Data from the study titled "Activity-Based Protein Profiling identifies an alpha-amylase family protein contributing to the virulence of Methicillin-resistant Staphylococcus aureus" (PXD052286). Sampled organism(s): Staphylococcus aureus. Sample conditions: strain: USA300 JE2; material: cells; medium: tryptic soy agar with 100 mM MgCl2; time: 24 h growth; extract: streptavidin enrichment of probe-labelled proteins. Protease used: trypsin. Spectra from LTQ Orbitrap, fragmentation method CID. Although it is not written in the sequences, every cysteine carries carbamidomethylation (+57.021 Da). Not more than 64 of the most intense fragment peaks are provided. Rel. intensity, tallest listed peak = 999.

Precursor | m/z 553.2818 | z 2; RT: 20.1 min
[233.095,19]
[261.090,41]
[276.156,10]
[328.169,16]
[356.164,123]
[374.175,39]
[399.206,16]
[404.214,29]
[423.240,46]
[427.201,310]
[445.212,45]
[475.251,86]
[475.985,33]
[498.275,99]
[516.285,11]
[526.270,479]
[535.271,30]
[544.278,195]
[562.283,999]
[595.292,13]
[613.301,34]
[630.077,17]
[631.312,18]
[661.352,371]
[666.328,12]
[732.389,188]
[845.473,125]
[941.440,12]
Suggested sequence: EMLAVSAQEK, probability 0.99
Chemical formula: C46H80N12O17S; Monoisotopic mass: 1104.5485 Da; Precursor mass error: +0.5 ppm; Protein: Probable manganese-dependent inorganic pyrophosphatase (ppaC, P65752); Position in protein: 237-246; Protein's organism: Staphylococcus aureus; Neutral mass: 1104.549 Da; Residues whose order the peaks leave open: E1-M2, E9-K10
Identified fragments:
[233.095,19] <a2>
[261.090,41] <b2>
[276.156,10] <y2>
[328.169,16] <unknown>
[356.164,123] <b3-H2O>
[374.175,39] <b3>
[399.206,16] <unknown>
[404.214,29] <y3>
[423.240,46] <y8 2+>
[427.201,310] <b4-H2O>
[445.212,45] <b4>
[475.251,86] <y4>
[475.985,33] <unknown>
[498.275,99] <unknown>
[516.285,11] <a5>
[526.270,479] <b5-H2O>
[535.271,30] <unknown>
[544.278,195] <b5>
[562.283,999] <y5>
[595.292,13] <unknown>
[613.301,34] <b6-H2O>
[630.077,17] <unknown>
[631.312,18] <b6>
[661.352,371] <y6>
[666.328,12] <unknown>
[732.389,188] <y7>
[845.473,125] <y8>
[941.440,12] <b9-H2O>